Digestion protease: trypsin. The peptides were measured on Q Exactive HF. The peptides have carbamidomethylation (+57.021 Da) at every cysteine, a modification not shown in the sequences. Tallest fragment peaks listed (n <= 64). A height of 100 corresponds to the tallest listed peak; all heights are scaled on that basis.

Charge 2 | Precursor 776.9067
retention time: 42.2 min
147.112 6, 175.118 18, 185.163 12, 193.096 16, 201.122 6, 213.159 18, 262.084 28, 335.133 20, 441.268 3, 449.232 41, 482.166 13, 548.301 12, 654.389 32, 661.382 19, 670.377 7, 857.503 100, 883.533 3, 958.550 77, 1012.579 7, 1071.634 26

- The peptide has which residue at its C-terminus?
  Lysine, symbol K.

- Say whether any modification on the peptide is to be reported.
  Yes, this peptide has oxidation on M4.

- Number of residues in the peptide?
  Its length is 14 residues.

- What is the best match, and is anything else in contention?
  GYNM[Oxidation]ITPVLVSNTK
ID confidence: 99%

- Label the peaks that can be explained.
  y1 (147.112), y4 (449.232), y5 (548.301), y6 (661.382), y8 (857.503), y9 (958.550), y10 (1071.634), b3 (335.133), b4 (482.166), a2 (193.096), internal VL-CO (185.163), internal VL (213.159), internal NM[Oxidation] (262.084)

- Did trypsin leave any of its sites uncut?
  It has none.

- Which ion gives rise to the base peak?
  m/z 857.503, ion y8, the last 8 residues (PVLVSNTK), charge 1+.